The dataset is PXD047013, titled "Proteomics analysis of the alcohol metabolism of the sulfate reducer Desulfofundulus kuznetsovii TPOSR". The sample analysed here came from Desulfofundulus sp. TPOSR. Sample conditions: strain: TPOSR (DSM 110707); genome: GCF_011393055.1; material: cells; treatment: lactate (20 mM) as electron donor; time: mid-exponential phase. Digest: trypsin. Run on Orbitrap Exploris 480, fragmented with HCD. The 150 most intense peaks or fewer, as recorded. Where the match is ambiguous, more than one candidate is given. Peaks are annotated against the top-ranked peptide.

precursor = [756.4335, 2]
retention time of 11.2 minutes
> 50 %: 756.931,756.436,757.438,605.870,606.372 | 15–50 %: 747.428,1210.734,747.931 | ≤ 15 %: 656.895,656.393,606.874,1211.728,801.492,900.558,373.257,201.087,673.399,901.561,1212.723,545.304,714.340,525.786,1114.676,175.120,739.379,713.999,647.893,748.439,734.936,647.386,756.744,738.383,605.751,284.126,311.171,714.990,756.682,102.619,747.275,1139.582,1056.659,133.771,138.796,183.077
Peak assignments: 175.120 -> y1 | 183.077 -> b2-H2O | 201.087 -> b2 | 284.126 -> b3-H2O | 311.171 -> int(PGGV) | 373.257 -> y3 | 545.304 -> y5 | 605.870 -> y12++ | 606.372 -> y12++ isotope | 606.874 -> y12++ 2nd isotope | 647.386 -> y13-H2O++ | 647.893 -> y13-H2O++ isotope | 656.393 -> y13++ | 656.895 -> y13++ isotope | 673.399 -> y6 | 747.428 -> parent-H2O++ | 747.931 -> parent-H2O++ isotope | 756.436 -> parent++ | 756.931 -> parent++ isotope | 757.438 -> parent++ 2nd isotope | 801.492 -> y7 | 900.558 -> y8 | 901.561 -> y8 isotope | 1056.659 -> y10 | 1210.734 -> y12 | 1211.728 -> y12 isotope | 1212.723 -> y12 2nd isotope
Peptide call: EATPGGVVKKGDVVR - very strong, 99%
Modified residues: none
Calculated mass: 1510.8467 Da
Backbone bonds with an ion: 9 of 14
Order taken from the database: E1-A2, P4-G5, G6-V7, G11-D12